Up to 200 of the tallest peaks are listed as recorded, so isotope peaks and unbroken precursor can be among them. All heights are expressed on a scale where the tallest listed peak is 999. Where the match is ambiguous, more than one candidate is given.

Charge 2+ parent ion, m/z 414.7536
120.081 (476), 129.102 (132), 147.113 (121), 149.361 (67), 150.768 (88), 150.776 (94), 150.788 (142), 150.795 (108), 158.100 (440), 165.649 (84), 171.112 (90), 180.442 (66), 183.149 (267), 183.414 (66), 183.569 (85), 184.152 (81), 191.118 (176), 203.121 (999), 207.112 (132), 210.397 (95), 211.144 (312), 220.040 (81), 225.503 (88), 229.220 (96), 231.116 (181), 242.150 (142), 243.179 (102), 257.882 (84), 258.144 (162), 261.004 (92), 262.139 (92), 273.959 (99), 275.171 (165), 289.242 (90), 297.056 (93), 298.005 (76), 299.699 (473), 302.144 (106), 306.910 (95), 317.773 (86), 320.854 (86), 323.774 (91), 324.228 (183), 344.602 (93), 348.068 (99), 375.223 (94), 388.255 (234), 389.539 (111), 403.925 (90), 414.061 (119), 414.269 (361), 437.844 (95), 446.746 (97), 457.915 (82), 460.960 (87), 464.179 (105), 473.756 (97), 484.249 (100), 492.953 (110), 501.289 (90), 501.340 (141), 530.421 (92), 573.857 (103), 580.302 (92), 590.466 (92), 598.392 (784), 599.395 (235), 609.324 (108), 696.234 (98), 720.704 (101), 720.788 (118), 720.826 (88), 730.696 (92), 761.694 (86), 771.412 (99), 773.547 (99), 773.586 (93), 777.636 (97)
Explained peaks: 147.11 y_1, 275.17 y_2, 388.26 y_3, 501.34 y_4, 598.39 y_5, 299.70 y_5^2, 231.12 b_2, 129.10 y_1-H2O, 258.14 y_2-NH3, 203.12 a_2, 324.23 internal-PLL, 599.40 y_5 iso1
Assignment: MVPLLQK
Confidence: almost certain, 99%
Elemental formula: C38H69N9O9S; Precursor error: -1.5 ppm; Bonds covered: 5 of 6; Source protein: Profilin (CHLRE_16g664400v5, A8JFA1); Protein positions: 122-128; Taxon: Chlamydomonas reinhardtii

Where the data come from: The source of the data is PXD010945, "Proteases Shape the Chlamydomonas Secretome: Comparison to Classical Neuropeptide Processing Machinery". The specimen is from Chlamydomonas reinhardtii. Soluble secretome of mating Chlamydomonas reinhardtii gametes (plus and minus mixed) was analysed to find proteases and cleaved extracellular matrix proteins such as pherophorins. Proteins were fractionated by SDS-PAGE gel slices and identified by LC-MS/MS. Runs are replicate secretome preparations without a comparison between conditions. Sample details: material: soluble secretome of mating gametes; extract: SDS-PAGE gel slice, tryptic digest. The protease used was trypsin. Mass spectrometer: Orbitrap Fusion.